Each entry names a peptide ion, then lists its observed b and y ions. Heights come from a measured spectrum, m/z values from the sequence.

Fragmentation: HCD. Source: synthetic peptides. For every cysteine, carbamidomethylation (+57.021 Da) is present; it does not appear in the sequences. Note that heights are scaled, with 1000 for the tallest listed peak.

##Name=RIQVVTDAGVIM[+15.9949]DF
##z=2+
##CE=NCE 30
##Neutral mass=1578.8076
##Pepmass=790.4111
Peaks
(166.086) 60 <y1>
(281.113) 100 <y2>
(398.251) 30 <b3>
(406.735) 20 <b7++>
(428.149) 530 <y3>
(442.253) 50 <b8++>
(470.764) 150 <b9++>
(497.319) 80 <b4>
(520.298) 100 <b10++>
(541.233) 200 <y4>
(576.840) 20 <b11++>
(596.388) 200 <b5>
(697.323) 10 <y6>
(697.436) 80 <b6>
(768.360) 10 <y7>
(812.462) 260 <b7>
(883.500) 170 <b8>
(940.521) 430 <b9>
(1039.589) 1000 <b10>
(1152.674) 550 <b11>
(1299.709) 40 <b12>

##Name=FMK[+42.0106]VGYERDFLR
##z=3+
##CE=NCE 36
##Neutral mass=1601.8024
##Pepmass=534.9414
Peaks
(175.119) 170 <y1>
(279.116) 20 <b2>
(353.703) 40 <y5++>
(435.271) 180 <y3>
(449.222) 100 <b3>
(499.756) 20 <y7++>
(528.267) 320 <y8++>
(550.298) 30 <y4>
(577.801) 540 <y9++>
(662.854) 1000 <y10++>
(728.374) 560 <y11++>
(998.505) 10 <y7>

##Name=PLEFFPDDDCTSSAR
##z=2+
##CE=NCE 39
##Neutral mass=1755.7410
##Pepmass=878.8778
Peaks
(175.119) 170 <y1>
(211.144) 750 <b2>
(246.156) 40 <y2>
(333.188) 30 <y3>
(340.187) 850 <b3>
(420.220) 70 <y4>
(487.255) 270 <b4>
(521.268) 70 <y5>
(562.220) 60 <y10++>
(681.298) 500 <y6>
(796.325) 400 <y7>
(911.352) 370 <y8>
(1026.379) 150 <y9>
(1123.432) 1000 <y10>
(1270.500) 210 <y11>
(1417.569) 140 <y12>
(1546.611) 50 <y13>

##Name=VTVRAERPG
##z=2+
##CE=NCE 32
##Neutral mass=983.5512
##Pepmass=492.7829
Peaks
(173.092) 660 <y2>
(201.123) 310 <b2>
(329.193) 150 <y3>
(406.741) 1000 <b7++>
(443.249) 120 <y8++>
(455.267) 70 <b8++>
(456.293) 50 <b4>
(458.236) 90 <y4>
(529.273) 340 <y5>
(656.373) 130 <b6>
(784.442) 60 <y7>

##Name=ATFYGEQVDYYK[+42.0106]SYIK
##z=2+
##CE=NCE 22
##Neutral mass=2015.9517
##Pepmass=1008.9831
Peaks
(147.113) 140 <y1>
(173.092) 30 <b2>
(260.197) 140 <y2>
(320.160) 220 <b3>
(423.260) 160 <y3>
(483.224) 220 <b4>
(510.292) 460 <y4>
(540.245) 90 <b5>
(669.288) 230 <b6>
(680.398) 290 <y5>
(767.875) 40 <y12++>
(797.346) 280 <b7>
(843.461) 380 <y6>
(849.406) 550 <y13++>
(879.388) 80 <b14++>
(896.415) 370 <b8>
(922.941) 460 <y14++>
(973.465) 50 <y15++>
(1006.524) 270 <y7>
(1011.442) 140 <b9>
(1121.551) 1000 <y8>
(1174.505) 130 <b10>
(1220.620) 610 <y9>
(1337.568) 60 <b11>
(1348.678) 480 <y10>
(1477.721) 180 <y11>
(1507.674) 90 <b12>
(1534.742) 640 <y12>
(1594.706) 30 <b13>
(1697.806) 100 <y13>
(1757.769) 10 <b14>
(1870.853) 20 <b15>

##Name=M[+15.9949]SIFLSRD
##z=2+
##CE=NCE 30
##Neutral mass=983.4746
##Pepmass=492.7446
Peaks
(235.075) 270 <b2>
(290.146) 20 <y2>
(319.169) 60 <y5++>
(348.159) 290 <b3>
(377.178) 240 <y3>
(490.262) 370 <y4>
(495.227) 20 <b4>
(637.330) 1000 <y5>
(750.414) 320 <y6>
(837.446) 180 <y7>

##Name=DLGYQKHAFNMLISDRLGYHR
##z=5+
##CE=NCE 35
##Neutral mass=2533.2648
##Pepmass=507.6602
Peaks
(175.119) 310 <y1>
(229.118) 150 <b2>
(286.140) 80 <b3>
(312.178) 30 <y2>
(335.174) 20 <y8+++>
(372.868) 20 <y9+++>
(401.228) 190 <y6++>
(421.711) 20 <b7++>
(449.203) 10 <b4>
(457.230) 30 <b8++>
(458.741) 50 <y7++>
(475.241) 10 <y3>
(502.257) 860 <y8++>
(530.764) 40 <b9++>
(532.263) 40 <y4>
(558.799) 1000 <y9++>
(587.786) 250 <b10++>
(610.646) 20 <y15+++>
(615.341) 210 <y10++>
(645.347) 30 <y5>
(653.306) 70 <b11++>
(680.861) 40 <y11++>
(737.883) 40 <y12++>
(811.417) 20 <y13++>
(846.936) 10 <y14++>
(915.465) 10 <y15++>

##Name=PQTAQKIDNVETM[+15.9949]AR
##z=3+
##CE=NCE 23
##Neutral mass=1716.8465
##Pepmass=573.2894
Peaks
(175.119) 167 <y1>
(226.119) 600 <b2>
(327.166) 100 <b3>
(384.224) 100 <b7++>
(398.203) 33 <b4>
(441.738) 267 <b8++>
(494.239) 167 <y4>
(498.759) 67 <b9++>
(526.262) 100 <b5>
(548.293) 167 <b10++>
(596.803) 100 <y10++>
(612.815) 67 <b11++>
(623.282) 467 <y5>
(654.357) 67 <b6>
(660.832) 67 <y11++>
(696.351) 167 <y12++>
(722.350) 67 <y6>
(746.875) 1000 <y13++>
(810.904) 200 <y14++>
(836.393) 100 <y7>
(951.420) 100 <y8>
(1064.504) 33 <y9>

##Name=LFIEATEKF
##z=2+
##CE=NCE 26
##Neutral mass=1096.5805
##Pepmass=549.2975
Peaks
(166.086) 100 <y1>
(261.160) 910 <b2>
(294.181) 90 <y2>
(374.244) 110 <b3>
(419.221) 170 <y7++>
(423.224) 40 <y3>
(466.758) 20 <b8++>
(492.755) 50 <y8++>
(503.286) 60 <b4>
(524.271) 110 <y4>
(574.324) 30 <b5>
(595.309) 260 <y5>
(675.371) 10 <b6>
(724.351) 450 <y6>
(804.414) 30 <b7>
(837.435) 1000 <y7>
(932.509) 20 <b8>
(984.504) 170 <y8>

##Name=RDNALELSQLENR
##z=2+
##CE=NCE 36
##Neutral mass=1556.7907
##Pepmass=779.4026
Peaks
(175.119) 846 <y1>
(272.135) 769 <b2>
(289.162) 1000 <y2>
(386.178) 154 <b3>
(570.299) 231 <b5>
(699.342) 615 <b6>
(746.379) 231 <y6>
(812.426) 231 <b7>
(859.463) 461 <y7>
(899.458) 154 <b8>
(988.506) 231 <y8>
(1027.517) 385 <b9>
(1101.590) 154 <y9>
(1140.601) 154 <b10>
(1172.627) 154 <y10>
(1269.643) 461 <b11>
(1286.670) 385 <y11>
(1401.697) 154 <y12>

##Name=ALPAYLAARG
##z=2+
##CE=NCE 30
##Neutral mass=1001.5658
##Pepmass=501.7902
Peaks
(185.128) 310 <b2>
(232.140) 50 <y2>
(282.181) 480 <b3>
(303.178) 40 <y3>
(325.685) 120 <y6++>
(353.218) 240 <b4>
(361.203) 60 <y7++>
(374.215) 150 <y4>
(409.730) 1000 <y8++>
(466.272) 10 <y9++>
(487.299) 190 <y5>
(516.282) 20 <b5>
(650.362) 1000 <y6>
(721.399) 290 <y7>
(818.452) 340 <y8>
(931.536) 340 <y9>

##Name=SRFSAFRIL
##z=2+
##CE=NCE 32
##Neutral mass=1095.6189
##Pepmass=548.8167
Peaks
(132.102) 167 <y1>
(244.140) 250 <b2>
(245.186) 83 <y2>
(426.727) 917 <b7++>
(483.269) 167 <b8++>
(548.355) 250 <y4>
(619.393) 167 <y5>
(696.346) 167 <b6>
(706.425) 500 <y6>
(853.493) 1000 <y7>

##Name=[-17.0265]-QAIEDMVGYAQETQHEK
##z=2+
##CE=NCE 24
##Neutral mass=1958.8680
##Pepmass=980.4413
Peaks
(147.113) 40 <y1>
(276.155) 60 <y2>
(296.160) 110 <b3>
(413.214) 110 <y3>
(425.203) 70 <b4>
(540.230) 860 <b5>
(595.775) 60 <y10++>
(642.321) 110 <y5>
(645.310) 70 <y11++>
(671.271) 500 <b6>
(710.830) 230 <y12++>
(768.343) 150 <y13++>
(770.339) 270 <b7>
(771.363) 160 <y6>
(827.360) 200 <b8>
(832.865) 120 <y14++>
(889.407) 40 <y15++>
(899.422) 170 <y7>
(970.459) 420 <y8>
(990.424) 60 <b9>
(1061.461) 40 <b10>
(1133.522) 180 <y9>
(1190.544) 1000 <y10>
(1289.612) 230 <y11>
(1318.562) 20 <b12>
(1420.653) 50 <y12>
(1535.679) 40 <y13>
(1684.727) 10 <b15>
(1813.770) 20 <b16>